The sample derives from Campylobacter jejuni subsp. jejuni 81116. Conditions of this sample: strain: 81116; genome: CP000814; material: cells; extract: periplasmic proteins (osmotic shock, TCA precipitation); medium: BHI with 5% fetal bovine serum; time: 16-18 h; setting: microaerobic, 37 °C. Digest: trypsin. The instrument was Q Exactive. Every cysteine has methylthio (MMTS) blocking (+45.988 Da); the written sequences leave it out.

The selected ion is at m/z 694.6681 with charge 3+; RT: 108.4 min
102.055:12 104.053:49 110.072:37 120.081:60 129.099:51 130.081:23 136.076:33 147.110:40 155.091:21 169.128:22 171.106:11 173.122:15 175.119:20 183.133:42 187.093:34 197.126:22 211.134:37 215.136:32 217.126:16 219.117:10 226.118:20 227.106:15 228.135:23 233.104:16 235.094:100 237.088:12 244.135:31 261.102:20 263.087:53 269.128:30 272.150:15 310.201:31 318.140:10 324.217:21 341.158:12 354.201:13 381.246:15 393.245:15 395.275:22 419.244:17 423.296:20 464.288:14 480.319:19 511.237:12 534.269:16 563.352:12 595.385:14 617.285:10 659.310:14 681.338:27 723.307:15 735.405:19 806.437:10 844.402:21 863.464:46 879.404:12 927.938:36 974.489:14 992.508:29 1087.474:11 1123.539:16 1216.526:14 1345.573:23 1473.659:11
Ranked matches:
* INPGNLKEENEYFDMLR, 99%
Formula: C91H140N24O30S; Calculated monoisotopic mass: 2080.9888 Da; Precursor error: -3.0 ppm; Explained intensity: 25%; Cleavages seen: 10 of 16; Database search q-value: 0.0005; Stretches of unproven order: I1-N2, G4-L6, E9-E11, M15-L16
Matched peaks: {"imm E": 102.055, "imm M": 104.053, "imm F": 120.081, "imm Y": 136.076, "y1": 175.119, "b2": 228.135, "y3": 419.244, "y4": 534.269, "y5": 681.338, "y6": 844.402, "y14²⁺": 879.404, "y15²⁺": 927.938, "y9": 1216.526, "y10": 1345.573, "y11": 1473.659}
Probably mixed in: CLMEGAGDVAFVK [z=2] - b2 263.087, y4 464.288, y5 563.352, y7 735.405, y8 806.437, y9 863.464, y10 992.508, y11 1123.539